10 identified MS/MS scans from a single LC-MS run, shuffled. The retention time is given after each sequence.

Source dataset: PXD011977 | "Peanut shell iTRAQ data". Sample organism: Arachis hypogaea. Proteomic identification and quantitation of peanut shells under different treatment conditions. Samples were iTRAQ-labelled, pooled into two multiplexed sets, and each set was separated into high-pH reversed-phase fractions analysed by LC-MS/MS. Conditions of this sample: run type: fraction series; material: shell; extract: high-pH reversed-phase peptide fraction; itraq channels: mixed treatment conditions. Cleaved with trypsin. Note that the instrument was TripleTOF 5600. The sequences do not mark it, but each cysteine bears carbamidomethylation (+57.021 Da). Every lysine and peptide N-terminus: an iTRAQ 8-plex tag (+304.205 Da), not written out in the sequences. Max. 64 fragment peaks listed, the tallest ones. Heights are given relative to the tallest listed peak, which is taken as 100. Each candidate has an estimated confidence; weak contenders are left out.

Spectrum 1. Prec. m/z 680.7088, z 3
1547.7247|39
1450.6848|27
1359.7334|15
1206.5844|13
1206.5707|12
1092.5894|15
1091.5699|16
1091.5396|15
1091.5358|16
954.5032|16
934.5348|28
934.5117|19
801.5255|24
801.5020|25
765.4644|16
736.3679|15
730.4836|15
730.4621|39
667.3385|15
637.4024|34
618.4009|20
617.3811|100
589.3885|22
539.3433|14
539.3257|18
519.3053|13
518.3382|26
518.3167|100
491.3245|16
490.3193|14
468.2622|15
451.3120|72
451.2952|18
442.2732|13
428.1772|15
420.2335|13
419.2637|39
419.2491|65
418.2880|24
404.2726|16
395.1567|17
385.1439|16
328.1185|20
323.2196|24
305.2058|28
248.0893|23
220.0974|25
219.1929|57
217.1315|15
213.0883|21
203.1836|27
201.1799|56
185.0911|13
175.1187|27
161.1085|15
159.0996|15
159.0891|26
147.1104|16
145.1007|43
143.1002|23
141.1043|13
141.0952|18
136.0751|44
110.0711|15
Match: NVVIAFPDDGAWK, probability 99%
Interpreted peaks:
1547.7247|39 ?
1450.6848|27 ?
1359.7334|15 ?
1206.5844|13 ?
1206.5707|12 ?
1092.5894|15 ?
1091.5699|16 ?
1091.5396|15 ?
1091.5358|16 ?
954.5032|16 ?
934.5348|28 ?
934.5117|19 ?
801.5255|24 ?
801.5020|25 b5
765.4644|16 ?
736.3679|15 ?
730.4836|15 ?
730.4621|39 b4
667.3385|15 ?
637.4024|34 ?
618.4009|20 ?
617.3811|100 b3
589.3885|22 a3
539.3433|14 ?
539.3257|18 ?
519.3053|13 ?
518.3382|26 ?
518.3167|100 b2
491.3245|16 ?
490.3193|14 a2
468.2622|15 ?
451.3120|72 y1
451.2952|18 ?
442.2732|13 ?
428.1772|15 ?
420.2335|13 ?
419.2637|39 ?
419.2491|65 b1
418.2880|24 ?
404.2726|16 ?
395.1567|17 ?
385.1439|16 ?
328.1185|20 ?
323.2196|24 ?
305.2058|28 intact tag
248.0893|23 ?
220.0974|25 ?
219.1929|57 ?
217.1315|15 ?
213.0883|21 ?
203.1836|27 ?
201.1799|56 ?
185.0911|13 ?
175.1187|27 ?
161.1085|15 ?
159.0996|15 ?
159.0891|26 immonium W
147.1104|16 ?
145.1007|43 ?
143.1002|23 ?
141.1043|13 ?
141.0952|18 ?
136.0751|44 ?
110.0711|15 ?
Retention time: 33.7 min

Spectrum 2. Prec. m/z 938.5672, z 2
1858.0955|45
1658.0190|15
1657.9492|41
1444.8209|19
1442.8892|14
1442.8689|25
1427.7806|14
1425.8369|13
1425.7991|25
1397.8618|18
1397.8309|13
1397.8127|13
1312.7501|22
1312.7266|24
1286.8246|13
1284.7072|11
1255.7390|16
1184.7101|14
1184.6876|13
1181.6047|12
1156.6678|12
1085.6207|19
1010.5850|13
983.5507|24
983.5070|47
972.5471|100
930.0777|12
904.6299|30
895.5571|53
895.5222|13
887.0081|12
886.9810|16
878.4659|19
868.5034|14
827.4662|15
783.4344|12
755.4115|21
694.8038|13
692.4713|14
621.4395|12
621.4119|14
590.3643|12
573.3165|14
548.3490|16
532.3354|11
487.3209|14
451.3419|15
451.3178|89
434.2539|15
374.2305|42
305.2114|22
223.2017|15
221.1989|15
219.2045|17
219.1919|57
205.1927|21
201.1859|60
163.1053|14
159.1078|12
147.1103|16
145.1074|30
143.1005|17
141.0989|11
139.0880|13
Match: ERPIGDLVAGLK, probability 99%
Interpreted peaks:
1858.0955|45 ?
1658.0190|15 ?
1657.9492|41 ?
1444.8209|19 ?
1442.8892|14 y11
1442.8689|25 ?
1427.7806|14 ?
1425.8369|13 b11
1425.7991|25 ?
1397.8618|18 ?
1397.8309|13 ?
1397.8127|13 ?
1312.7501|22 b10
1312.7266|24 ?
1286.8246|13 ?
1284.7072|11 ?
1255.7390|16 b9
1184.7101|14 ?
1184.6876|13 b8
1181.6047|12 ?
1156.6678|12 ?
1085.6207|19 b7
1010.5850|13 ?
983.5507|24 ?
983.5070|47 ?
972.5471|100 b6
930.0777|12 precursor-17^2+
904.6299|30 y6
895.5571|53 ?
895.5222|13 ?
887.0081|12 ?
886.9810|16 ?
878.4659|19 ?
868.5034|14 ?
827.4662|15 ?
783.4344|12 ?
755.4115|21 ?
694.8038|13 ?
692.4713|14 y4
621.4395|12 ?
621.4119|14 y3
590.3643|12 b2
573.3165|14 ?
548.3490|16 ?
532.3354|11 ?
487.3209|14 ?
451.3419|15 ?
451.3178|89 y1
434.2539|15 b1
374.2305|42 ?
305.2114|22 intact tag
223.2017|15 ?
221.1989|15 ?
219.2045|17 ?
219.1919|57 ?
205.1927|21 ?
201.1859|60 ?
163.1053|14 ?
159.1078|12 ?
147.1103|16 ?
145.1074|30 ?
143.1005|17 ?
141.0989|11 ?
139.0880|13 ?
Retention time: 22.9 min

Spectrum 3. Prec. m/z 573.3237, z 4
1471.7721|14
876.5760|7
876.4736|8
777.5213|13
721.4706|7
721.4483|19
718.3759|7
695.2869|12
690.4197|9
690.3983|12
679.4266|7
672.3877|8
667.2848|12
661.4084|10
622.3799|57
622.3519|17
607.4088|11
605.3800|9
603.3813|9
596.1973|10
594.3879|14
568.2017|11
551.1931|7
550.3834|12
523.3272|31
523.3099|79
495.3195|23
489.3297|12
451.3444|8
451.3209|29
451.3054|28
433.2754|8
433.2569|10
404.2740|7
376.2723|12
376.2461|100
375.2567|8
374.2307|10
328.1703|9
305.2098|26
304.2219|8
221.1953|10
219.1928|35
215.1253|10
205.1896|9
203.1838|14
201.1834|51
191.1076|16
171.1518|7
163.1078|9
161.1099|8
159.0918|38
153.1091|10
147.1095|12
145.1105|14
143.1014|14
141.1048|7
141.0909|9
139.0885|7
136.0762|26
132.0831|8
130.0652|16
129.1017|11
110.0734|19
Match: AFVVVGDNNGHVGLGVK, probability 99%
Interpreted peaks:
1471.7721|14 ?
876.5760|7 y6
876.4736|8 ?
777.5213|13 y5
721.4706|7 ?
721.4483|19 b4
718.3759|7 ?
695.2869|12 ?
690.4197|9 ?
690.3983|12 ?
679.4266|7 ?
672.3877|8 ?
667.2848|12 ?
661.4084|10 ?
622.3799|57 b3
622.3519|17 ?
607.4088|11 y3
605.3800|9 ?
603.3813|9 ?
596.1973|10 ?
594.3879|14 a3
568.2017|11 ?
551.1931|7 ?
550.3834|12 y2
523.3272|31 ?
523.3099|79 b2
495.3195|23 a2
489.3297|12 ?
451.3444|8 ?
451.3209|29 y1
451.3054|28 ?
433.2754|8 ?
433.2569|10 ?
404.2740|7 ?
376.2723|12 ?
376.2461|100 b1
375.2567|8 ?
374.2307|10 ?
328.1703|9 ?
305.2098|26 intact tag
304.2219|8 ?
221.1953|10 ?
219.1928|35 ?
215.1253|10 ?
205.1896|9 ?
203.1838|14 ?
201.1834|51 ?
191.1076|16 ?
171.1518|7 ?
163.1078|9 ?
161.1099|8 ?
159.0918|38 ?
153.1091|10 ?
147.1095|12 ?
145.1105|14 ?
143.1014|14 ?
141.1048|7 ?
141.0909|9 ?
139.0885|7 ?
136.0762|26 ?
132.0831|8 ?
130.0652|16 ?
129.1017|11 ?
110.0734|19 immonium H
Retention time: 24.7 min

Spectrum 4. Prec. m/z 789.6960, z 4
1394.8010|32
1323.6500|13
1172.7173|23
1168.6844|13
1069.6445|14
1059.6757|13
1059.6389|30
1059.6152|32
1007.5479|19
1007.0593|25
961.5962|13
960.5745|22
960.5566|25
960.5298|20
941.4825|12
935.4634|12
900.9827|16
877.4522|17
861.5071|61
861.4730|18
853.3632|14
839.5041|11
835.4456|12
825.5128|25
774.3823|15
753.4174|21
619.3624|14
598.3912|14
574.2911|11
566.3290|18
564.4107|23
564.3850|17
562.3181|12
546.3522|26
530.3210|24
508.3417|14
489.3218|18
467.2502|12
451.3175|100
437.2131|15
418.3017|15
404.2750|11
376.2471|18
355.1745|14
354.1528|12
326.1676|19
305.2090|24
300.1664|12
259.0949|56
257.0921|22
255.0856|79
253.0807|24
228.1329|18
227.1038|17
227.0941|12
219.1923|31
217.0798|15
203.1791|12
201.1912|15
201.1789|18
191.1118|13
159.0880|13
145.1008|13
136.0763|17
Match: AIGVSEVVLAINYQPEVMLNFLK, probability 99%
Interpreted peaks:
1394.8010|32 y9
1323.6500|13 ?
1172.7173|23 b9
1168.6844|13 y7
1069.6445|14 y6
1059.6757|13 ?
1059.6389|30 b8
1059.6152|32 ?
1007.5479|19 ?
1007.0593|25 ?
961.5962|13 ?
960.5745|22 b7
960.5566|25 ?
960.5298|20 ?
941.4825|12 ?
935.4634|12 ?
900.9827|16 ?
877.4522|17 ?
861.5071|61 b6
861.4730|18 ?
853.3632|14 ?
839.5041|11 ?
835.4456|12 ?
825.5128|25 y4
774.3823|15 ?
753.4174|21 y10-17^2+
619.3624|14 ?
598.3912|14 ?
574.2911|11 ?
566.3290|18 ?
564.4107|23 y2
564.3850|17 ?
562.3181|12 ?
546.3522|26 b3
530.3210|24 ?
508.3417|14 ?
489.3218|18 ?
467.2502|12 ?
451.3175|100 y1
437.2131|15 ?
418.3017|15 ?
404.2750|11 ?
376.2471|18 b1
355.1745|14 ?
354.1528|12 ?
326.1676|19 ?
305.2090|24 ?
300.1664|12 ?
259.0949|56 ?
257.0921|22 ?
255.0856|79 ?
253.0807|24 ?
228.1329|18 ?
227.1038|17 ?
227.0941|12 ?
219.1923|31 ?
217.0798|15 ?
203.1791|12 ?
201.1912|15 ?
201.1789|18 ?
191.1118|13 ?
159.0880|13 ?
145.1008|13 ?
136.0763|17 immonium Y
Retention time: 61.4 min

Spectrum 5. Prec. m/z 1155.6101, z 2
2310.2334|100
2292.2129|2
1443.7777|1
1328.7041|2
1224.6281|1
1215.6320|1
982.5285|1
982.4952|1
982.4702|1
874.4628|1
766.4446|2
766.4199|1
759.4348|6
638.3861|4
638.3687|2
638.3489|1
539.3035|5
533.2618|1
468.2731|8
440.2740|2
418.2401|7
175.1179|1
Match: YAVQTDIEVLDLLDTAAR, probability 99%
Interpreted peaks:
2310.2334|100 precursor
2292.2129|2 ?
1443.7777|1 y13
1328.7041|2 ?
1224.6281|1 b8
1215.6320|1 ?
982.5285|1 b6
982.4952|1 ?
982.4702|1 ?
874.4628|1 y8
766.4446|2 b4
766.4199|1 ?
759.4348|6 y7
638.3861|4 b3
638.3687|2 ?
638.3489|1 ?
539.3035|5 b2
533.2618|1 y5
468.2731|8 b1
440.2740|2 a1
418.2401|7 y4
175.1179|1 y1
Retention time: 56.4 min

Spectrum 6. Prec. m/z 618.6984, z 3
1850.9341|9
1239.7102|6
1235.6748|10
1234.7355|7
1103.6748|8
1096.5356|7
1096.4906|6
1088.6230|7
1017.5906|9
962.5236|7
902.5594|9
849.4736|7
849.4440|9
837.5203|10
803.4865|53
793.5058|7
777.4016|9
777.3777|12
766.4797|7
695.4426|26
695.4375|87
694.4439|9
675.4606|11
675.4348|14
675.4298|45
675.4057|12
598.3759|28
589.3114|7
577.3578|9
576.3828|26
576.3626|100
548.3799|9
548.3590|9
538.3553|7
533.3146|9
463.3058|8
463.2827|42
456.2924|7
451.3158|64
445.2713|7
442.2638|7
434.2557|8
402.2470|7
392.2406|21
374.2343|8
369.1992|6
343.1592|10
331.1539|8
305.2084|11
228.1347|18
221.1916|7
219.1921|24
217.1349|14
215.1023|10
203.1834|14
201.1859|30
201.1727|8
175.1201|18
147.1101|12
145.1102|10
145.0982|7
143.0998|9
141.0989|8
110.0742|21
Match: SAIVQVDAAPFK, probability 99%
Interpreted peaks:
1850.9341|9 ?
1239.7102|6 b10-17
1235.6748|10 ?
1234.7355|7 ?
1103.6748|8 ?
1096.5356|7 ?
1096.4906|6 ?
1088.6230|7 b8
1017.5906|9 b7
962.5236|7 ?
902.5594|9 b6
849.4736|7 ?
849.4440|9 ?
837.5203|10 y5
803.4865|53 b5
793.5058|7 ?
777.4016|9 ?
777.3777|12 ?
766.4797|7 y4
695.4426|26 ?
695.4375|87 y3
694.4439|9 ?
675.4606|11 ?
675.4348|14 b4
675.4298|45 ?
675.4057|12 ?
598.3759|28 y2
589.3114|7 ?
577.3578|9 ?
576.3828|26 ?
576.3626|100 b3
548.3799|9 a3
548.3590|9 ?
538.3553|7 ?
533.3146|9 ?
463.3058|8 ?
463.2827|42 b2
456.2924|7 ?
451.3158|64 y1
445.2713|7 b2-18
442.2638|7 ?
434.2557|8 ?
402.2470|7 ?
392.2406|21 b1
374.2343|8 ?
369.1992|6 ?
343.1592|10 int(QVD)
331.1539|8 ?
305.2084|11 ?
228.1347|18 int(VQ)
221.1916|7 ?
219.1921|24 ?
217.1349|14 ?
215.1023|10 int(VD)
203.1834|14 ?
201.1859|30 ?
201.1727|8 ?
175.1201|18 ?
147.1101|12 ?
145.1102|10 ?
145.0982|7 ?
143.0998|9 ?
141.0989|8 ?
110.0742|21 ?
Retention time: 23.2 min

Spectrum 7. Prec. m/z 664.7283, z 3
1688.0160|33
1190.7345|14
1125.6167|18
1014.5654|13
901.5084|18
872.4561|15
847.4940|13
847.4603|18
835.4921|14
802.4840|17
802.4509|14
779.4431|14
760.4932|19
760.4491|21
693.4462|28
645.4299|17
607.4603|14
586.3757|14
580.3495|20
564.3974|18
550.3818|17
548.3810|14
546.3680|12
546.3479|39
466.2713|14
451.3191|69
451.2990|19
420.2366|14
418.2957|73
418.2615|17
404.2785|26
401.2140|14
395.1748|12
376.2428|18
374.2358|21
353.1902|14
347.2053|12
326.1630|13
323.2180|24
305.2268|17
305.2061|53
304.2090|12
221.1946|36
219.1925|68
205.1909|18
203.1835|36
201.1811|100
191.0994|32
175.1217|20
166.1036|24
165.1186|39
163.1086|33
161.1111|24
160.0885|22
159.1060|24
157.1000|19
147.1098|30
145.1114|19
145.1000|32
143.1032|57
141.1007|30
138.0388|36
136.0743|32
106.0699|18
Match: IQQQLLELDRK, probability 98%
Interpreted peaks:
1688.0160|33 ?
1190.7345|14 y7
1125.6167|18 ?
1014.5654|13 ?
901.5084|18 ?
872.4561|15 ?
847.4940|13 ?
847.4603|18 ?
835.4921|14 ?
802.4840|17 b4
802.4509|14 ?
779.4431|14 y10-17^2+
760.4932|19 ?
760.4491|21 ?
693.4462|28 ?
645.4299|17 ?
607.4603|14 ?
586.3757|14 ?
580.3495|20 ?
564.3974|18 ?
550.3818|17 ?
548.3810|14 ?
546.3680|12 ?
546.3479|39 b2
466.2713|14 ?
451.3191|69 y1
451.2990|19 ?
420.2366|14 ?
418.2957|73 b1
418.2615|17 y4^2+
404.2785|26 ?
401.2140|14 ?
395.1748|12 ?
376.2428|18 ?
374.2358|21 ?
353.1902|14 ?
347.2053|12 ?
326.1630|13 ?
323.2180|24 ?
305.2268|17 ?
305.2061|53 ?
304.2090|12 y2^2+
221.1946|36 ?
219.1925|68 ?
205.1909|18 ?
203.1835|36 ?
201.1811|100 ?
191.0994|32 ?
175.1217|20 ?
166.1036|24 ?
165.1186|39 ?
163.1086|33 ?
161.1111|24 ?
160.0885|22 ?
159.1060|24 ?
157.1000|19 ?
147.1098|30 ?
145.1114|19 ?
145.1000|32 ?
143.1032|57 ?
141.1007|30 ?
138.0388|36 ?
136.0743|32 ?
106.0699|18 ?
Retention time: 24.6 min

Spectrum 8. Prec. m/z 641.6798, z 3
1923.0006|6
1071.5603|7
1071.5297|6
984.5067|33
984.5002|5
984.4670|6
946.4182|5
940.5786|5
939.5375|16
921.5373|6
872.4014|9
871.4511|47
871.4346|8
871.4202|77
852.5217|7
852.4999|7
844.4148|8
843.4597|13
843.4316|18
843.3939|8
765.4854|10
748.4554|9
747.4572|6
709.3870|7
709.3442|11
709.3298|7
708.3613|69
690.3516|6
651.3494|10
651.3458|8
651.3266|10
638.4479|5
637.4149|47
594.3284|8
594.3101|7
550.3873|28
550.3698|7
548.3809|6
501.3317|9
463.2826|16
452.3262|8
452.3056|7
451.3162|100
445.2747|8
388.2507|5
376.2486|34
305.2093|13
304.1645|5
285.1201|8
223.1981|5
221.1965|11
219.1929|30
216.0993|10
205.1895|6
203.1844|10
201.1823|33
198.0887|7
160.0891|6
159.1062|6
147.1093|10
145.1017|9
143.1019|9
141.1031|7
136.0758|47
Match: ASMGGYISSQSVK, probability 99%
Interpreted peaks:
1923.0006|6 ?
1071.5603|7 ?
1071.5297|6 b8
984.5067|33 b7
984.5002|5 ?
984.4670|6 ?
946.4182|5 ?
940.5786|5 ?
939.5375|16 y6
921.5373|6 y6-18
872.4014|9 ?
871.4511|47 ?
871.4346|8 b6
871.4202|77 ?
852.5217|7 ?
852.4999|7 y5
844.4148|8 ?
843.4597|13 ?
843.4316|18 a6
843.3939|8 ?
765.4854|10 y4
748.4554|9 y4-17
747.4572|6 y4-18
709.3870|7 ?
709.3442|11 ?
709.3298|7 ?
708.3613|69 b5
690.3516|6 b5-18
651.3494|10 ?
651.3458|8 b4
651.3266|10 ?
638.4479|5 ?
637.4149|47 y3
594.3284|8 b3
594.3101|7 ?
550.3873|28 y2
550.3698|7 ?
548.3809|6 ?
501.3317|9 ?
463.2826|16 b2
452.3262|8 ?
452.3056|7 ?
451.3162|100 y1
445.2747|8 b2-18
388.2507|5 ?
376.2486|34 b1
305.2093|13 intact tag
304.1645|5 ?
285.1201|8 ?
223.1981|5 ?
221.1965|11 ?
219.1929|30 ?
216.0993|10 int(SQ)
205.1895|6 ?
203.1844|10 ?
201.1823|33 ?
198.0887|7 int(SQ-18)
160.0891|6 ?
159.1062|6 ?
147.1093|10 ?
145.1017|9 ?
143.1019|9 ?
141.1031|7 ?
136.0758|47 immonium Y
Retention time: 15.3 min

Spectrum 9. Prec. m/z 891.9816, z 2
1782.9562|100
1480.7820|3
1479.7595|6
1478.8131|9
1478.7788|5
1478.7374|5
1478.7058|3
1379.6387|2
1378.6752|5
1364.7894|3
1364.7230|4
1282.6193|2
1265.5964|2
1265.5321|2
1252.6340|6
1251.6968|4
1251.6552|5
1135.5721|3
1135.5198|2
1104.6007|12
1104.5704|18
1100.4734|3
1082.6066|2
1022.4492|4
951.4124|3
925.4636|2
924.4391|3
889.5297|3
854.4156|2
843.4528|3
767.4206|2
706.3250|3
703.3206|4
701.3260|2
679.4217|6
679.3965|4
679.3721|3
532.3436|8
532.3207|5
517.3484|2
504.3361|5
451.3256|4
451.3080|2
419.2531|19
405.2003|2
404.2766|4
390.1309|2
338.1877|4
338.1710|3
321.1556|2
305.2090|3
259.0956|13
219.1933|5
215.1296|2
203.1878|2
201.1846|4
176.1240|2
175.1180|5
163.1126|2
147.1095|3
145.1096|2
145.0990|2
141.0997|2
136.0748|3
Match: NIFPIWALGEYR, probability 99%
Interpreted peaks:
1782.9562|100 ?
1480.7820|3 ?
1479.7595|6 ?
1478.8131|9 ?
1478.7788|5 ?
1478.7374|5 ?
1478.7058|3 ?
1379.6387|2 ?
1378.6752|5 ?
1364.7894|3 ?
1364.7230|4 y11
1282.6193|2 ?
1265.5964|2 ?
1265.5321|2 ?
1252.6340|6 ?
1251.6968|4 ?
1251.6552|5 y10
1135.5721|3 ?
1135.5198|2 ?
1104.6007|12 ?
1104.5704|18 y9
1100.4734|3 ?
1082.6066|2 ?
1022.4492|4 ?
951.4124|3 ?
925.4636|2 ?
924.4391|3 ?
889.5297|3 b5
854.4156|2 ?
843.4528|3 ?
767.4206|2 ?
706.3250|3 ?
703.3206|4 ?
701.3260|2 ?
679.4217|6 ?
679.3965|4 b3
679.3721|3 ?
532.3436|8 b2
532.3207|5 ?
517.3484|2 ?
504.3361|5 a2
451.3256|4 ?
451.3080|2 ?
419.2531|19 b1
405.2003|2 ?
404.2766|4 ?
390.1309|2 ?
338.1877|4 y2
338.1710|3 ?
321.1556|2 y2-17
305.2090|3 intact tag
259.0956|13 ?
219.1933|5 ?
215.1296|2 ?
203.1878|2 ?
201.1846|4 ?
176.1240|2 ?
175.1180|5 y1
163.1126|2 ?
147.1095|3 ?
145.1096|2 ?
145.0990|2 ?
141.0997|2 ?
136.0748|3 immonium Y
Retention time: 51.9 min

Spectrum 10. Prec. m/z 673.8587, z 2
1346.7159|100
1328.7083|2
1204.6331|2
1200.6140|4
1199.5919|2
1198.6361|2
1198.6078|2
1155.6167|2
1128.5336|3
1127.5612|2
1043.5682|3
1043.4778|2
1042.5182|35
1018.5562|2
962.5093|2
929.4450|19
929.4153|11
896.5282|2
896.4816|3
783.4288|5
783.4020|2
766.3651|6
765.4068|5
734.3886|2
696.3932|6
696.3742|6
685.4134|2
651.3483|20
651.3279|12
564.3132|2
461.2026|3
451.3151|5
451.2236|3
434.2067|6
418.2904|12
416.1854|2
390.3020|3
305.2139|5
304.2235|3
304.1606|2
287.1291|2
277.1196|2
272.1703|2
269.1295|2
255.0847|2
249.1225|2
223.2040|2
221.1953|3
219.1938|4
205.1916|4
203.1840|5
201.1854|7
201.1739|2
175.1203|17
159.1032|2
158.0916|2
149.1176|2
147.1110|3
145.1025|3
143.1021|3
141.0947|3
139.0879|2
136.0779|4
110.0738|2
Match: LYDSIFER, probability 90% or IYDSIFER, probability 10%
Mass alone cannot separate the I and L versions.
Interpreted peaks, taking the likeliest candidate:
1346.7159|100 precursor
1328.7083|2 ?
1204.6331|2 ?
1200.6140|4 ?
1199.5919|2 ?
1198.6361|2 ?
1198.6078|2 ?
1155.6167|2 ?
1128.5336|3 ?
1127.5612|2 ?
1043.5682|3 b6
1043.4778|2 ?
1042.5182|35 ?
1018.5562|2 ?
962.5093|2 ?
929.4450|19 y7
929.4153|11 ?
896.5282|2 ?
896.4816|3 ?
783.4288|5 b4
783.4020|2 ?
766.3651|6 y6
765.4068|5 b4-18
734.3886|2 ?
696.3932|6 b3
696.3742|6 ?
685.4134|2 ?
651.3483|20 y5
651.3279|12 ?
564.3132|2 y4
461.2026|3 ?
451.3151|5 ?
451.2236|3 y3
434.2067|6 y3-17
418.2904|12 b1
416.1854|2 ?
390.3020|3 a1
305.2139|5 intact tag
304.2235|3 ?
304.1606|2 y2
287.1291|2 ?
277.1196|2 ?
272.1703|2 ?
269.1295|2 ?
255.0847|2 ?
249.1225|2 ?
223.2040|2 ?
221.1953|3 ?
219.1938|4 ?
205.1916|4 ?
203.1840|5 ?
201.1854|7 ?
201.1739|2 ?
175.1203|17 y1
159.1032|2 ?
158.0916|2 y1-17
149.1176|2 ?
147.1110|3 ?
145.1025|3 ?
143.1021|3 ?
141.0947|3 ?
139.0879|2 ?
136.0779|4 immonium Y
110.0738|2 ?
Retention time: 33.5 min